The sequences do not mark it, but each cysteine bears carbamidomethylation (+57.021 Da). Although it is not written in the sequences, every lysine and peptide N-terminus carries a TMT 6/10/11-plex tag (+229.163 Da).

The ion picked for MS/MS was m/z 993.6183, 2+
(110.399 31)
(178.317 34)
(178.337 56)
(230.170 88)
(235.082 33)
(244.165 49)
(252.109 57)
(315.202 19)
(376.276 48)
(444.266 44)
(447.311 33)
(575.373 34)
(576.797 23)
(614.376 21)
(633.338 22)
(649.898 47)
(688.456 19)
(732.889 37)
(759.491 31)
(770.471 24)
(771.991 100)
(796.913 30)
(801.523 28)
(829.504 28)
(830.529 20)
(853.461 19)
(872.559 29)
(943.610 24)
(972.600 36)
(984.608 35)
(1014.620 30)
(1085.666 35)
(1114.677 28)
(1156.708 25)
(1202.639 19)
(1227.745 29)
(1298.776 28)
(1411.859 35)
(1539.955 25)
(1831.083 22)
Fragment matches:
376.276  y1
447.311  y2
575.373  y3
688.456  y4
759.491  y5
830.529  y6
972.600  y8
1114.677  y10
771.991  y12++
829.504  y13++
444.266  b2
801.523  b3
872.559  b4
943.610  b5
1085.666  b7
1156.708  b8
1227.745  b9
614.376  b9++
1298.776  b10
649.898  b10++
1411.859  b11
770.471  b12++
984.608  precursor-H2O++
230.170  whole tag
Candidates: {"VDKAAAAAAALQAK": 0.99}
Modifications: only the fixed ones
Molecular formula: C80[13C]12H159N20[15N]3O24
Theoretical neutral mass: 1985.2242 Da
Precursor error: -1.1 ppm
Bonds covered: 13 of 13
Protein: Large ribosomal subunit protein uL4 (RPL4, P36578)
Taxon: Homo sapiens

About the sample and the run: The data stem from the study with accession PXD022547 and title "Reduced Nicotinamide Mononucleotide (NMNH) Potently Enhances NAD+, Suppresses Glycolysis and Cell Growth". Source organism: Homo sapiens. Sample conditions: material: cultured cells. Digestion enzyme: trypsin. MS2 spectra: HCD, acquired on Orbitrap Fusion Lumos.